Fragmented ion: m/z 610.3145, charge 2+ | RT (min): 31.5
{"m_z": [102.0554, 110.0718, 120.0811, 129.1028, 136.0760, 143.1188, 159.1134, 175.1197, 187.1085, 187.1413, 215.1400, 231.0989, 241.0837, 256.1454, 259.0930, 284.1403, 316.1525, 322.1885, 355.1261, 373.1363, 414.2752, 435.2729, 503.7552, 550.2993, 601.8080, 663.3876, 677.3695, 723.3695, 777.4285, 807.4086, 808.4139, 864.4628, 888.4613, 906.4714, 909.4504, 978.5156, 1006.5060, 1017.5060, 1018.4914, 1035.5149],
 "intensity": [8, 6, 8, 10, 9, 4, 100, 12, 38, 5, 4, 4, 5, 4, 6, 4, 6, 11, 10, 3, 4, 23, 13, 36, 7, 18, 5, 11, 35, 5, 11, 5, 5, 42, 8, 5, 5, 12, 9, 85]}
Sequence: QNGIMFDLGPK [60%]
Observed mass: 1218.614 Da
Marked peaks: 414.2752 (y4) | 807.4086 (y7) | 129.1028 (y1-H2O) | 256.1454 (y5-H2O²⁺) | 601.8080 (parent-NH3²⁺) | 120.0811 (imm(F))

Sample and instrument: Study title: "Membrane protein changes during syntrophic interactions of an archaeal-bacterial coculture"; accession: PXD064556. Organisms in this study: Nitratidesulfovibrio vulgaris str. Hildenborough and Methanococcus maripaludis S2. The digesting enzyme was trypsin. The spectra come from Orbitrap Exploris 480, and fragmentation was by HCD.